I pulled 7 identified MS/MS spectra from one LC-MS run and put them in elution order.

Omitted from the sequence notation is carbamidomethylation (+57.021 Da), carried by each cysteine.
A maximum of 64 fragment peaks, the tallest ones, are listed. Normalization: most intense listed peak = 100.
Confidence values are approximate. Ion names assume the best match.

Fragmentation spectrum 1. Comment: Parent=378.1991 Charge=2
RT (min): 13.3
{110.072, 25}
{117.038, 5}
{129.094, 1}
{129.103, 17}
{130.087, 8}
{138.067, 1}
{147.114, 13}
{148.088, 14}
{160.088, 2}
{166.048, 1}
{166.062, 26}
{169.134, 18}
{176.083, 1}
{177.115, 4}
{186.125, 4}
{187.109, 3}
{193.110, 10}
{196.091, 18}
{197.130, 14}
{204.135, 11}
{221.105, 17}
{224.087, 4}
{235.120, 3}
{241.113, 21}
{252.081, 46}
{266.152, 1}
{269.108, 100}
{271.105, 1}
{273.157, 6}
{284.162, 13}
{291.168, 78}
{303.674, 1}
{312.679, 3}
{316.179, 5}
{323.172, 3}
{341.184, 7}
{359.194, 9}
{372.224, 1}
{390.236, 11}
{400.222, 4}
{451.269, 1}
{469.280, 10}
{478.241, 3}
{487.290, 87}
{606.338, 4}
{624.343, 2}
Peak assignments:
110.072 H immonium
129.103 y1-H2O
130.087 y1-NH3
147.114 y1
169.134 int. PV-CO
186.125 y2-H2O
187.109 y2-NH3
197.130 int. PV
204.135 y2
235.120 int. HP
241.113 a2
266.152 int. PVS-H2O
269.108 b2
273.157 y3-H2O
284.162 int. PVS
291.168 y3
303.674 y6-H2O²⁺
312.679 y6²⁺
341.184 int. PVSG
372.224 y4-H2O
390.236 y4
469.280 y5-H2O
487.290 y5
606.338 y6-H2O
What it could be:
1. MHPVSGK (very strong)
Calculated monoisotopic mass: 754.3796 Da; Precursor mass error: +5.4 ppm; Source protein: ADP-ribose pyrophosphatase, mitochondrial (NUDT9, Q9BW91); Order taken from the database: none

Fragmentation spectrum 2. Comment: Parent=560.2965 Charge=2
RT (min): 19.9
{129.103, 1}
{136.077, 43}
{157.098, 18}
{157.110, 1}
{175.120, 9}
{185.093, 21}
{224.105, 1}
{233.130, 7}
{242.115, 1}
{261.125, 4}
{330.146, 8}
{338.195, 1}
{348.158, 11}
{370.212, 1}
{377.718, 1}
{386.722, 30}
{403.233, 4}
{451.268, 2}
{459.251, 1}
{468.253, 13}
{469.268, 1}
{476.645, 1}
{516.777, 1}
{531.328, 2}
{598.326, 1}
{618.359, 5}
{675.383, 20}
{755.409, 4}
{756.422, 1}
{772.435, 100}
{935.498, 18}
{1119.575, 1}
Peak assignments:
136.077 Y immonium
157.098 a2
157.110 y1-H2O
175.120 y1
185.093 b2
224.105 int. PGS-H2O
233.130 int. PY-CO
242.115 int. PGS
261.125 int. PY
330.146 b3-H2O
338.195 y6²⁺
348.158 b3
370.212 int. PGSK
377.718 y7-H2O²⁺
386.722 y7²⁺
403.233 y3
459.251 y8-H2O²⁺
468.253 y8²⁺
516.777 y9²⁺
531.328 y4
598.326 int. PGSKVE
618.359 y5
675.383 y6
755.409 y7-NH3
772.435 y7
935.498 y8
What it could be:
1. SPYPGSKVER (very strong)
Calculated monoisotopic mass: 1118.5720 Da; Precursor mass error: +5.7 ppm; Source protein: ADP-ribose pyrophosphatase, mitochondrial (NUDT9, Q9BW91); Order taken from the database: V8-E9

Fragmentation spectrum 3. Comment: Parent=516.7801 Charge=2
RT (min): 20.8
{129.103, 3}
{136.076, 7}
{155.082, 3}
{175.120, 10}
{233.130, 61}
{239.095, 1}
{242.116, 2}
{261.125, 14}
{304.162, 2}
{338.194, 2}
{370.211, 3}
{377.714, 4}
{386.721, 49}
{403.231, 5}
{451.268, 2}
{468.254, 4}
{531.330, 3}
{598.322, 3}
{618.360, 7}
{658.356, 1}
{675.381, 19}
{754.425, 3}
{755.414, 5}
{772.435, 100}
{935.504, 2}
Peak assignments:
136.076 Y immonium
155.082 int. PG
175.120 y1
233.130 a2
242.116 int. PGS
261.125 b2
304.162 y2
338.194 y6²⁺
370.211 int. PGSK
377.714 y7-H2O²⁺
386.721 y7²⁺
403.231 y3
468.254 y8²⁺
531.330 y4
598.322 int. PGSKVE
618.360 y5
658.356 y6-NH3
675.381 y6
754.425 y7-H2O
755.414 y7-NH3
772.435 y7
935.504 y8
What it could be:
1. PYPGSKVER (very strong)
Calculated monoisotopic mass: 1031.5400 Da; Precursor mass error: +5.5 ppm; Source protein: ADP-ribose pyrophosphatase, mitochondrial (NUDT9, Q9BW91); Order taken from the database: none

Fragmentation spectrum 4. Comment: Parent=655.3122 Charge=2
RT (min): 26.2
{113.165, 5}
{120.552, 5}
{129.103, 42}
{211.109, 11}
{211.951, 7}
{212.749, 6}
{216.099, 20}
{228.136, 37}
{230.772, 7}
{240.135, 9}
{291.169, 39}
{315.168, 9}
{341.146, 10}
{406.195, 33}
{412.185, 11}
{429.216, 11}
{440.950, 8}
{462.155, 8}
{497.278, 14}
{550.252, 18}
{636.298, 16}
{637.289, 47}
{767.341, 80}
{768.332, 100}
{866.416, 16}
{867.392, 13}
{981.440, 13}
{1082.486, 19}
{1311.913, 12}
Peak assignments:
129.103 y1-H2O
211.109 b2-NH3
216.099 int. NT
228.136 b2
291.169 y3
315.168 int. TNV
406.195 y4
429.216 int. NTNV
550.252 y6
637.289 y7
768.332 y8
867.392 y9
981.440 y10
1082.486 y11
What it could be:
1. LNTNVMSGSN(+0.98)GSK (very strong)
Calculated monoisotopic mass: 1308.5980 Da; Precursor mass error: +9.1 ppm; Source protein: ADP-ribose pyrophosphatase, mitochondrial (NUDT9, Q9BW91); Order taken from the database: L1-N2, G8-S9, G11-K13

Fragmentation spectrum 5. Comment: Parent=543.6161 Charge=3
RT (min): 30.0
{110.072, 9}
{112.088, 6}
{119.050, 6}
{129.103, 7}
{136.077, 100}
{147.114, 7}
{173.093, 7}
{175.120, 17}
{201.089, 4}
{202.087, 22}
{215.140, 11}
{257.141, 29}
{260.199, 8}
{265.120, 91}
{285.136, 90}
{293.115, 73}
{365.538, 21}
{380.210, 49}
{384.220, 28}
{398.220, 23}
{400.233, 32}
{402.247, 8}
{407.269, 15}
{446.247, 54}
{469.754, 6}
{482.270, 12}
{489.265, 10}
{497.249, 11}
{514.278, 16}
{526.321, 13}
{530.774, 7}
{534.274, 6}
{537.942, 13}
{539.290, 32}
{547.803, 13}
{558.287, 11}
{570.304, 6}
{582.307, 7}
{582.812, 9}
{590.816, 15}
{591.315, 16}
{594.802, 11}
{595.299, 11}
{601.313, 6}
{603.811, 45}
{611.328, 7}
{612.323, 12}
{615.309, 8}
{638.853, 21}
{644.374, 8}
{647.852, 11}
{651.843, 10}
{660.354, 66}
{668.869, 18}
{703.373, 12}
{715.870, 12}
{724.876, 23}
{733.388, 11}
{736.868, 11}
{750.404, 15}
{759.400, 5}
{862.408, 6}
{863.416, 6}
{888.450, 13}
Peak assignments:
112.088 R-NH3 immonium
136.077 Y immonium
175.120 y1
265.120 a2
293.115 b2
384.220 y7²⁺
400.233 y4
446.247 y12³⁺
482.270 y9-NH3²⁺
489.265 y13³⁺
497.249 y5-NH3
514.278 y5
537.942 p-NH3³⁺
539.290 y10-NH3²⁺
547.803 y10²⁺
558.287 b9²⁺
603.811 y11-NH3²⁺
612.323 y11²⁺
615.309 b10²⁺
660.354 y12-NH3²⁺
668.869 y12²⁺
724.876 y13-NH3²⁺
733.388 y13²⁺
750.404 y7-NH3
862.408 b7
863.416 b7 iso1
What it could be:
1. YEIENGRPRNPAGR (very strong)
Calculated monoisotopic mass: 1627.8179 Da; Precursor mass error: +5.3 ppm; Source protein: ADP-ribose pyrophosphatase, mitochondrial (NUDT9, Q9BW91); Order taken from the database: N5-R7, P8-R9, P11-G13

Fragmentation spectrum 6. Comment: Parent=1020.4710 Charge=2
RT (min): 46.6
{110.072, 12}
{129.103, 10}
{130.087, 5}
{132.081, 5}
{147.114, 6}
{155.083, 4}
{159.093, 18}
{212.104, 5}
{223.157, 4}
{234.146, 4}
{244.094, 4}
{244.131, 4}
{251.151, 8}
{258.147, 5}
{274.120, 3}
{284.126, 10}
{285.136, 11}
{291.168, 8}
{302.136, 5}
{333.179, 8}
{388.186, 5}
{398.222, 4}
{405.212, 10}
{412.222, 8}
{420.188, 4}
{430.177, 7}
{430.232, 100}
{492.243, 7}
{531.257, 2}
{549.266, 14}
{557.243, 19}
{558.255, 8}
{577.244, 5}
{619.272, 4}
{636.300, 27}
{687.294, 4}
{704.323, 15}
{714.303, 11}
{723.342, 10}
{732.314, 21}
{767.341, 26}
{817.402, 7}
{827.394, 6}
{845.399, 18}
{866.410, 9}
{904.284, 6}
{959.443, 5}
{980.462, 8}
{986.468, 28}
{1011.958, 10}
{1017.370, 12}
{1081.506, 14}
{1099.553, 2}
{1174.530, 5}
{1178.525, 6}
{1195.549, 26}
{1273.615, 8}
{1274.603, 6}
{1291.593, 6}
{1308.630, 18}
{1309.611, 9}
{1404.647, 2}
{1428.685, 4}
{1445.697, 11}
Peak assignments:
110.072 H immonium
129.103 y1-H2O
130.087 y1-NH3
147.114 y1
159.093 W immonium
223.157 int. HL-CO
234.146 y2
244.094 b3-H2O
251.151 int. HL
274.120 int. SW
285.136 int. FH
291.168 y3
388.186 y4-NH3
398.222 int. FHL
405.212 y4
430.177 b4-H2O
492.243 y5
531.257 y6-H2O
549.266 y6
577.244 b5-H2O
619.272 y7-NH3
636.300 y7
704.323 a6
714.303 b6-H2O
723.342 y14²⁺
732.314 b6
767.341 y8
817.402 a7
827.394 b7-H2O
845.399 b7
866.410 y9
959.443 b8
980.462 y10
1011.958 p-NH3²⁺
1081.506 y11
1174.530 b10
1178.525 y12-NH3
1195.549 y12
1273.615 b11
1291.593 y13-NH3
1308.630 y13
1404.647 b12
1445.697 y14
What it could be:
1. SSSWFHLNTNVMSGSNGSK (very strong)
Calculated monoisotopic mass: 2038.9167 Da; Precursor mass error: +5.3 ppm; Source protein: ADP-ribose pyrophosphatase, mitochondrial (NUDT9, Q9BW91); Order taken from the database: S1-F5

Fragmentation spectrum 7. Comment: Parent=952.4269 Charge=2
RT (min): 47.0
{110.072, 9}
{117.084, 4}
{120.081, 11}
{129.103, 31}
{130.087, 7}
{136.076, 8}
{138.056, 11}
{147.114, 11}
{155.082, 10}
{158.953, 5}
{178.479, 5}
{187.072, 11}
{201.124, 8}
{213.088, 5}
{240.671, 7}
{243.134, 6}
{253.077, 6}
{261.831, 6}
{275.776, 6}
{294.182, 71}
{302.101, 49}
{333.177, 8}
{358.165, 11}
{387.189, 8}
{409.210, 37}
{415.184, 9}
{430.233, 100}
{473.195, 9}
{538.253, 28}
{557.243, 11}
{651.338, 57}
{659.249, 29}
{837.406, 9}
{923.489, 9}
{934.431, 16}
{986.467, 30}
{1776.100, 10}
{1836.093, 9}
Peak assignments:
110.072 H immonium
120.081 F immonium
129.103 y1-H2O
130.087 y1-NH3
147.114 y1
294.182 y2
302.101 int. DAD
358.165 int. DIE
409.210 y3
415.184 int. DADI
538.253 y4
651.338 y5
837.406 y7
What it could be:
1. (+42.01)-EWLESHQDADIEDFK (strong)
Calculated monoisotopic mass: 1902.8272 Da; Precursor mass error: +6.3 ppm; Source protein: Endoplasmic reticulum chaperone BiP (HSPA5, P11021); Order taken from the database: E1-D8, A9-D10

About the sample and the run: Sampled organism(s): Homo sapiens. Fragmentation = HCD.